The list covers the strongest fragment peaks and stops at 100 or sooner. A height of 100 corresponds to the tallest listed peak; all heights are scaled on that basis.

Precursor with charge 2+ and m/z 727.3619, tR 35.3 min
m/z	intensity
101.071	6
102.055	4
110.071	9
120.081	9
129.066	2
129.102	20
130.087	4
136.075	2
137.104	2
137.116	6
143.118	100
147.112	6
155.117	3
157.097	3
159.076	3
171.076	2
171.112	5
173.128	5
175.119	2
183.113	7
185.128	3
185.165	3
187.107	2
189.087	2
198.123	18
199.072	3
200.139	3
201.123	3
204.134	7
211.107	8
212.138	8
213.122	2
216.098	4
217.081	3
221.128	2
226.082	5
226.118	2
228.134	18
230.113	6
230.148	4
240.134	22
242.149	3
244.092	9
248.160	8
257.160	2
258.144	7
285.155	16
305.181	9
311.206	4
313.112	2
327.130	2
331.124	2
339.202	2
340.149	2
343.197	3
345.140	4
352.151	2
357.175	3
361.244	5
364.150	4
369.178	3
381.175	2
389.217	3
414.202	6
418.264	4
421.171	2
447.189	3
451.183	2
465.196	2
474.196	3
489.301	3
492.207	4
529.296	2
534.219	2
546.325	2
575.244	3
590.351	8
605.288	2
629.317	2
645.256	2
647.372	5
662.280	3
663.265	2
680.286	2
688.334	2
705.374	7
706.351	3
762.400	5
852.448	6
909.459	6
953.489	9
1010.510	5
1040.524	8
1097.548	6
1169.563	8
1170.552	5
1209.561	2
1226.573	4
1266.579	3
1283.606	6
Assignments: 147.112: y1 +K, 248.160: y2 +T, 361.244: y3 +I, 489.301: y4 +Q, 590.351: y5 +T, 705.374: y6 +D, 852.448: y7 +F, 953.489: y8 +T, 1040.524: y9 +S, 1169.563: y10 +E, 1283.606: y11 +N, 171.112: b1 +(cam)-L, 285.155: b2 +N, 414.202: b3 +E, 129.102: y1-18, 130.087: y1-17, 230.148: y2-18, 1266.579: y11-17, 143.118: a1, 257.160: a2, 313.112: int(NES-18), 327.130: int(DTQ-18), 331.124: int(NES), 343.197: int(TQI), 345.140: int(DTQ), 364.150: int(TFD), 451.183: int(STFD), 465.196: int(ESTF), 492.207: int(FDTQ), 101.071: imm(Q), 102.055: imm(E), 120.081: imm(F)
First choice: (cam)-LNESTFDTQITK (prob. 85%)
Modifications: carbamidomethylation on the N-terminus
Precursor error: -0.3 ppm
Intensity explained: 48%
Species: Homo sapiens
Residues whose order the peaks leave open: none

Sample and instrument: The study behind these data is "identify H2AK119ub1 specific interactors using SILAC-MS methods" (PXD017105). Species of origin: Homo sapiens. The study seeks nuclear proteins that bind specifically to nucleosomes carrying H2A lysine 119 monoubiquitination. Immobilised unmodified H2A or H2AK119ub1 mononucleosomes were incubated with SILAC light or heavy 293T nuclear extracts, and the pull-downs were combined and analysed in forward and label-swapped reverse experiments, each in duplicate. Sample conditions: strain: HEK293T; material: nuclear extract pull-down; extract: mononucleosome pull-down, in-gel digest; bait: H2AK119ub1 mononucleosome and unmodified H2A mononucleosome mixed. Proteins were proteolysed with trypsin. For these measurements the instrument was Q Exactive and fragmentation was done by HCD.